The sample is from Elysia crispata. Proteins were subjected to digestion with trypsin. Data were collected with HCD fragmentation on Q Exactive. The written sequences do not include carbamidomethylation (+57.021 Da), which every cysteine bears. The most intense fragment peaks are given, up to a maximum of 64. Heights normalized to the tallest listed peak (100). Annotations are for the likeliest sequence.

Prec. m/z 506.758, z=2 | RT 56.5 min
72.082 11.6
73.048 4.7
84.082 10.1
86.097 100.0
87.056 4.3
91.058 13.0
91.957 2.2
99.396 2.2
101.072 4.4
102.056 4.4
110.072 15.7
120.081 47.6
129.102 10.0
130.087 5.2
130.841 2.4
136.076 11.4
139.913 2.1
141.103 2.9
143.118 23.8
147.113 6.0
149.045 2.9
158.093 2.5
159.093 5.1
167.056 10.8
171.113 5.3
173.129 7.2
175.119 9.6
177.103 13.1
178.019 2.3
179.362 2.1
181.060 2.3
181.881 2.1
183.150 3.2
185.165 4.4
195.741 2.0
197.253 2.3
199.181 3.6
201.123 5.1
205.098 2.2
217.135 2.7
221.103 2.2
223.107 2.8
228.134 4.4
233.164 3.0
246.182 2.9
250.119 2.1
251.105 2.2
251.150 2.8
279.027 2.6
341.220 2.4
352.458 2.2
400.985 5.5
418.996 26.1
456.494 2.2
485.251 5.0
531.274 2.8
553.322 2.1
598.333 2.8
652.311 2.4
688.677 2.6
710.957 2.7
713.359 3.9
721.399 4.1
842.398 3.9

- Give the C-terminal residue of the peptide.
  Residue: arginine (R).

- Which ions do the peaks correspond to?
  86.097 → L/I immonium
120.081 → F immonium
143.118 → a2
136.076 → Y immonium
175.119 → y1
171.113 → b2
485.251 → y3
102.056 → E immonium
713.359 → y5
842.398 → y6
598.333 → y4
158.093 → y1-NH3

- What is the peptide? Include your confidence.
  1. GLEDIFYR, 98%